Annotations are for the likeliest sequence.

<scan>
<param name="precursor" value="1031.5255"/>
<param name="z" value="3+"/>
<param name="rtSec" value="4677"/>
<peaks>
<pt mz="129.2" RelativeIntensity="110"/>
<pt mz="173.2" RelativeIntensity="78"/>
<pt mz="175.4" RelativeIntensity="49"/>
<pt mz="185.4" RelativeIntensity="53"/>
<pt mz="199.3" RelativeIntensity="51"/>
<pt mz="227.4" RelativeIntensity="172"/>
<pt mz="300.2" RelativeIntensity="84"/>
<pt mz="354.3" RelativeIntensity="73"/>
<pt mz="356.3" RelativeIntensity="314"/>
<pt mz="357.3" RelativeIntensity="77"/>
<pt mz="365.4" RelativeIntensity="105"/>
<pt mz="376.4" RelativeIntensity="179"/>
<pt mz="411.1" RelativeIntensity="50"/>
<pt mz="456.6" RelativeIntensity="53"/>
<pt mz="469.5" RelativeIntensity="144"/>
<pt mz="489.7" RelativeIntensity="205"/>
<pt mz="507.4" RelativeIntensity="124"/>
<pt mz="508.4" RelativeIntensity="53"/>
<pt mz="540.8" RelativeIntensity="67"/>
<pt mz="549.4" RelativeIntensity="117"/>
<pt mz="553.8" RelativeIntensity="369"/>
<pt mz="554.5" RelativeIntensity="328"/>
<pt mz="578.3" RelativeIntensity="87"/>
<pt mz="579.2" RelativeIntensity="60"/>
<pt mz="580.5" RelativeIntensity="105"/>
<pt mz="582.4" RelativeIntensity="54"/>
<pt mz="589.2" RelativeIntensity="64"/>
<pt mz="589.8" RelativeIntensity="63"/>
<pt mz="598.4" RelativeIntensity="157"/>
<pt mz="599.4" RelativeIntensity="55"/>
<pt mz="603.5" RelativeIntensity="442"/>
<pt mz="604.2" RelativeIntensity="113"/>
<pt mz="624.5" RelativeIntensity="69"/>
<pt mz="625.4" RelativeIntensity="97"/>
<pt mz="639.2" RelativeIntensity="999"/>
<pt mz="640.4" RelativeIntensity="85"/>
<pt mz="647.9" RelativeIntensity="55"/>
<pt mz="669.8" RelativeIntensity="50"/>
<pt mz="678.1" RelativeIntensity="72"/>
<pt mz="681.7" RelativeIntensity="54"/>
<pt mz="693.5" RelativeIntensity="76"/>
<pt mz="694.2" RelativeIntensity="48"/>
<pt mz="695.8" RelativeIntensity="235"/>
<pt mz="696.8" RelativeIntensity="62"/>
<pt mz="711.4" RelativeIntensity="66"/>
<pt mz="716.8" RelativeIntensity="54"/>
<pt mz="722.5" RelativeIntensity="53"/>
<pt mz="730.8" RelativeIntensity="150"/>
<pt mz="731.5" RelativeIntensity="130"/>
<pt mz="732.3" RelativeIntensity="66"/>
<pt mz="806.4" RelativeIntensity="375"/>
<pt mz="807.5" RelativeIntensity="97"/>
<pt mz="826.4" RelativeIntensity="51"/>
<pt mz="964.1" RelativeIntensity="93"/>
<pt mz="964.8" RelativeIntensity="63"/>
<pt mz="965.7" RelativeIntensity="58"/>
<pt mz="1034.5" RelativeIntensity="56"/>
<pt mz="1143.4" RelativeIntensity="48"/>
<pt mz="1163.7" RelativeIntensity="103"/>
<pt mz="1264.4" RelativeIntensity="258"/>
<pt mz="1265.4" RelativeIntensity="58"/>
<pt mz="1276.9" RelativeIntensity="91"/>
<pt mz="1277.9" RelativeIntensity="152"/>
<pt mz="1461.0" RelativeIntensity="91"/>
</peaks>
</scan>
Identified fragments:
- y3, 376.4
- y4, 507.4
- y5, 578.3
- y7, 806.4
- y9, 1034.5
- y10, 1163.7
- y10^2, 582.4
- b4, 354.3
- b6, 580.5
- b7, 693.5
- b10^2, 489.7
- b11^2, 553.8
- b12^2, 603.5
- b14^2, 695.8
- b15, 1461.0
- b15^2, 730.8
- y1-18, 129.2
- b13^2 or y11^2, 639.2
- b13 or y11, 1276.9
- y4 M+1, 508.4
- y7 M+1, 807.5
Best hit: KGPAPELQGVEVALAPEELELDPMAMTQK via the M+1 peak
Match confidence: tentative
Runners-up: KGPAPELQ[+0.9840]GVEVALAPEELELDPMAMTQK (speculative)
A deamidated peptide is hard to tell from a heavier isotope of the unmodified one.
From protein: Splicing factor 3B subunit 2 (Sf3b2, Q3UJB0)
Position in protein: 798-826
Protein's organism: Mus musculus

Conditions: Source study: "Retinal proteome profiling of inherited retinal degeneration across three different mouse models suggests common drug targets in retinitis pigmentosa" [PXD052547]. Sample species: Mus musculus. Sample details: material: retina; genotype: RhoP23H/WT heterozygous; health: retinitis pigmentosa model (autosomal dominant). Peptides were generated by digestion with trypsin. MS instrument: Orbitrap Fusion Lumos | fragmentation: HCD. Fragment tolerance: 0.5 m/z.